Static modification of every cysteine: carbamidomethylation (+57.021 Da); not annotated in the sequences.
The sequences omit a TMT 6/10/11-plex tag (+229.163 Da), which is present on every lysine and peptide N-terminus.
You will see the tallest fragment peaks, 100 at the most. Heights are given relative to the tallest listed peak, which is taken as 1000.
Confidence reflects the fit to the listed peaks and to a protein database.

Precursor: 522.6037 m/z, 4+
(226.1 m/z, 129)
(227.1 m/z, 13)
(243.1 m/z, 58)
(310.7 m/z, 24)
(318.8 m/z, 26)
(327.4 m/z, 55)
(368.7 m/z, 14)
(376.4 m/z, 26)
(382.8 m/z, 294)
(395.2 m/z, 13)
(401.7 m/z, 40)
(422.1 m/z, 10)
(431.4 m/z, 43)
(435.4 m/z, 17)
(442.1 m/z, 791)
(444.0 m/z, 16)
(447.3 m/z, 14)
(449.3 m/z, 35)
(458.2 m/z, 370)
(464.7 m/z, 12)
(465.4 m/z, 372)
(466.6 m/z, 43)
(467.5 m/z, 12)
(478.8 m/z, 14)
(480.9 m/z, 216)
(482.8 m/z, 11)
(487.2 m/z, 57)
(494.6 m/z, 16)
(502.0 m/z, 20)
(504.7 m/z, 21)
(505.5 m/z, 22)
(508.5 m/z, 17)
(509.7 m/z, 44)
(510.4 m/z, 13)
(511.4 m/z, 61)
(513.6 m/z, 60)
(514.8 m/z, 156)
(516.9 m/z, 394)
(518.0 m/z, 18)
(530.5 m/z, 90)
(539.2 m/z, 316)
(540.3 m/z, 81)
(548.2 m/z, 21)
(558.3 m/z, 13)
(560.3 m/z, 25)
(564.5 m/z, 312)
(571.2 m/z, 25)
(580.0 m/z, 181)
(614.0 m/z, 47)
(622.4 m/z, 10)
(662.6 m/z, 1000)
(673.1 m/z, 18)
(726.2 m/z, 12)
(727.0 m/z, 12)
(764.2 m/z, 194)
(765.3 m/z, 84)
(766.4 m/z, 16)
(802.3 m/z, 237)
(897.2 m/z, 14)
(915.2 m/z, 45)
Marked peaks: 376.4 is y1 | 382.8 is b5^2 | 431.4 is b6^2 | 442.1 is y8^3 | 465.4 is y4^2 | 480.9 is b7^2 | 511.4 is a3 | 514.8 is y5^2 | 516.9 is y10^3 | 530.5 is b8^2 | 539.2 is b3 | 540.3 is b3 13C | 564.5 is y6^2 | 580.0 is b9^2 | 614.0 is y7^2 | 662.6 is y8^2
Candidate sequences:
  VPIPQPVVVPVKK, almost certain, 99%
Mods: only the fixed ones; Formula: C92[13C]12H178N19[15N]3O21; Mass error: +0.3 ppm; Matched intensity: 69%; Species: Mus musculus

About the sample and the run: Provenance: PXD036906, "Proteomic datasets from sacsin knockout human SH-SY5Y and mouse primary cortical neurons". The sample material stems from Mus musculus. Proteolysis: trypsin. Method used for fragmentation: CID. Fragment m/z values are accurate only to about 0.5.